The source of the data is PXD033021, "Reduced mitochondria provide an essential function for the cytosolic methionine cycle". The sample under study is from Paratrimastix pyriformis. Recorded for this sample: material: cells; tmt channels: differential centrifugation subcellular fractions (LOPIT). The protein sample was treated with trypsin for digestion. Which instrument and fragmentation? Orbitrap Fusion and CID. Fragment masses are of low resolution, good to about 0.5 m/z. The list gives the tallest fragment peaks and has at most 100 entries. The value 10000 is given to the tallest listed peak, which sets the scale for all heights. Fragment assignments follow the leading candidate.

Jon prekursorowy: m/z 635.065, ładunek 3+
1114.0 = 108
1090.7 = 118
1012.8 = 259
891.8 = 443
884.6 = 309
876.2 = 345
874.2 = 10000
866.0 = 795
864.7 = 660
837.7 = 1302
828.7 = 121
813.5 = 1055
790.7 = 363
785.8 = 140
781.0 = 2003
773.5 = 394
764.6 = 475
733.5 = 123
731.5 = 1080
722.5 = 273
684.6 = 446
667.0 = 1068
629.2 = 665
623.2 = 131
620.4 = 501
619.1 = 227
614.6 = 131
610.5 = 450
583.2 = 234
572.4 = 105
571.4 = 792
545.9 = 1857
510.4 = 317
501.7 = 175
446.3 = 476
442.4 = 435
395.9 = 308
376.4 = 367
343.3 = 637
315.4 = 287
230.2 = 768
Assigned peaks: [(376.4, "y1"), (790.7, "y3"), (395.9, "y3^2"), (891.8, "y4"), (446.3, "y4^2"), (510.4, "y5^2"), (1090.7, "y6"), (545.9, "y6^2"), (610.5, "y7^2"), (667.0, "y8^2"), (731.5, "y9^2"), (781.0, "y10^2"), (343.3, "b1"), (442.4, "b2"), (571.4, "b3"), (684.6, "b4"), (813.5, "b5"), (884.6, "b6"), (1012.8, "b7"), (764.6, "b10^2"), (773.5, "y3-17"), (722.5, "y9-18^2"), (315.4, "a1"), (629.2, "p-18^3"), (572.4, "b3+i")]
Candidate sequences: {"[TMT6plex]-LVELEAQTGK[TMT6plex]K[TMT6plex]": 0.99}
Elemental formula: C77[13C]12H154N17[15N]3O24; Theoretical neutral mass: 1902.1758 Da; Intensity explained: 49%; Organism: Paratrimastix pyriformis; Order taken from the database: G9-K10